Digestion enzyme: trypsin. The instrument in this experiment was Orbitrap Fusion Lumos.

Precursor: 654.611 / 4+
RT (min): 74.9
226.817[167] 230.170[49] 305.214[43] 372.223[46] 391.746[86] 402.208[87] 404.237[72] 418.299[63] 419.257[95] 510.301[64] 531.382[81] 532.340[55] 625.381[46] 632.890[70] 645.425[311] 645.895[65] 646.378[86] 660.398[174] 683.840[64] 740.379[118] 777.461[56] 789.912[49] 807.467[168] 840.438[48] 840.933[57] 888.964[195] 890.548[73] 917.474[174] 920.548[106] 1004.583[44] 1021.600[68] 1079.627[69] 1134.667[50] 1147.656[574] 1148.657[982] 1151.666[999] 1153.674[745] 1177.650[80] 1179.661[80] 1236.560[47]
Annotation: 305.214 = tag ion, 391.746 = b4(2+), 402.208 = y6(2+), 418.299 = b1, 510.301 = b7-H2O(2+), 531.382 = b2, 625.381 = b9(2+), 645.425 = b3, 683.840 = y11(2+), 740.379 = y12(2+), 789.912 = y13(2+), 840.438 = y14(2+), 840.933 = y14(2+) 13C, 888.964 = y15(2+), 917.474 = y16(2+), 1236.560 = y10-NH3
Proposed peptide: [TMTpro]-LLNHGPTVLITSFDEQSQRR, probability 99%
PTMs: a TMTpro tag on the N-terminus; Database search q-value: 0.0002; Residues the ladder does not order: I10-D14, E15-R20
Another precursor seems to contribute: [TMTpro]-NIQFITLR (2+, m/z 654.90): 532.340 = b2, 660.398 = b3, 777.461 = y6, 807.467 = b4, 890.548 = y7, 920.548 = b5, 1021.600 = b6